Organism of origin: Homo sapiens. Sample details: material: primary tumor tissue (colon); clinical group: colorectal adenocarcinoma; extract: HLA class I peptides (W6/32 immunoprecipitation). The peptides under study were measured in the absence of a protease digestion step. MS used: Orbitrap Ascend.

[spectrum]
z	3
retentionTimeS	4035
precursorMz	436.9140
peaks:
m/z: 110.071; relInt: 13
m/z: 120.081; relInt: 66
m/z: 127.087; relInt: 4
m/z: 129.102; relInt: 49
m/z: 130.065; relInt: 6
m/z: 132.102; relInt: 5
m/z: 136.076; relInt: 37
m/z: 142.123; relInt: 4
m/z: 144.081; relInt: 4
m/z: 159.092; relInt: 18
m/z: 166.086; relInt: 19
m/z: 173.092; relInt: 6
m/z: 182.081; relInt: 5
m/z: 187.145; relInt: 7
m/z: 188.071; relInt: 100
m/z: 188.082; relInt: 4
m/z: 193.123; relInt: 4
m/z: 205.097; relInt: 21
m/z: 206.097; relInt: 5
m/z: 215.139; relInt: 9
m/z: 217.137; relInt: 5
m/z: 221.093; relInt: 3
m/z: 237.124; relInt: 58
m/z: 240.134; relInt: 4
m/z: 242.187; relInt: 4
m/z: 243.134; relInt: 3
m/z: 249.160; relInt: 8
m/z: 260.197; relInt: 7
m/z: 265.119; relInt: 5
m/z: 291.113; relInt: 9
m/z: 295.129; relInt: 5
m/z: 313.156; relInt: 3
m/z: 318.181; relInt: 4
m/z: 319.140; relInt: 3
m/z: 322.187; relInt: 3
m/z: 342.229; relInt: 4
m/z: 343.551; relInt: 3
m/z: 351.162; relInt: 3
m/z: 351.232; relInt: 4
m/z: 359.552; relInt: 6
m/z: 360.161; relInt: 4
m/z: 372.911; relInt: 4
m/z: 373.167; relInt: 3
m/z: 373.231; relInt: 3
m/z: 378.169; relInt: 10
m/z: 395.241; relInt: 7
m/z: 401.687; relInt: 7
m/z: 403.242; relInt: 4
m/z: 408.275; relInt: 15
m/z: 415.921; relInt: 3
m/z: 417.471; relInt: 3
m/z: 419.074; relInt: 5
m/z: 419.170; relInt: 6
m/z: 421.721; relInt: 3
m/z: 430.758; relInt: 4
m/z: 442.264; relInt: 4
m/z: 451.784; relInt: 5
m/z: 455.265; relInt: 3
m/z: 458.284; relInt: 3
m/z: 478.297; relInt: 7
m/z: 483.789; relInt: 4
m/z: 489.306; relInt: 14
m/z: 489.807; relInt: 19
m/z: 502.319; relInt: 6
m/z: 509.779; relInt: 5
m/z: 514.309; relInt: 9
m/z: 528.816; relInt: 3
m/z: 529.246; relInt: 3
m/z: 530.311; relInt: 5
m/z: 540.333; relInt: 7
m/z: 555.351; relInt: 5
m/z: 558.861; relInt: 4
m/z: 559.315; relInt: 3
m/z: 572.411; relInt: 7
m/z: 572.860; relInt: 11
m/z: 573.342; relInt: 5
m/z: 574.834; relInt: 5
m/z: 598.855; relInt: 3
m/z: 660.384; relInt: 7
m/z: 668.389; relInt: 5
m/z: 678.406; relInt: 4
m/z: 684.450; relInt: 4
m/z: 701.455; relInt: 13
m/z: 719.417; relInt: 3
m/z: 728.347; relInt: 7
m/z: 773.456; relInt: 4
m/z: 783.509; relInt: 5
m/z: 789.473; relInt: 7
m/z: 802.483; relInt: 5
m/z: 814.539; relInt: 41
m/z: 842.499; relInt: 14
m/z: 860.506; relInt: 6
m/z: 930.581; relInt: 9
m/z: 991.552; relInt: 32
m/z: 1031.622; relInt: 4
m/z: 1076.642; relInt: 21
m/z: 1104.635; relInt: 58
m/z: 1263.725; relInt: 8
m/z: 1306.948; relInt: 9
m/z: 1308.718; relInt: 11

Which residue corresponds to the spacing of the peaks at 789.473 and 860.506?
It works out to 71.033, which fits alanine (A) (residue mass 71.037).

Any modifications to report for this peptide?
No.

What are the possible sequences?
RTQKFKAMLW
Probability: 99%

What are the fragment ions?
[(205.097, "y1"), (318.181, "y2"), (514.309, "b4"), (789.473, "b6"), (395.241, "b6^2"), (860.506, "b7"), (430.758, "b7^2"), (991.552, "b8"), (1104.635, "b9"), (322.187, "b5-H2O^2"), (842.499, "b7-H2O"), (1076.642, "a9"), (1308.718, "p"), (120.081, "immonium F"), (159.092, "immonium W")]

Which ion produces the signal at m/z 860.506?
Ion: b7. m/z: 860.506. Corresponds to the first 7 residues (RTQKFKA), charge 1+.

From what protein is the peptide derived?
Ankyrin repeat domain-containing protein 13A (ANKRD13A, Q8IZ07), residues 356 to 365.

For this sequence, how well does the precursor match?
Calculated m/z: 436.9130; error: +2.2 ppm.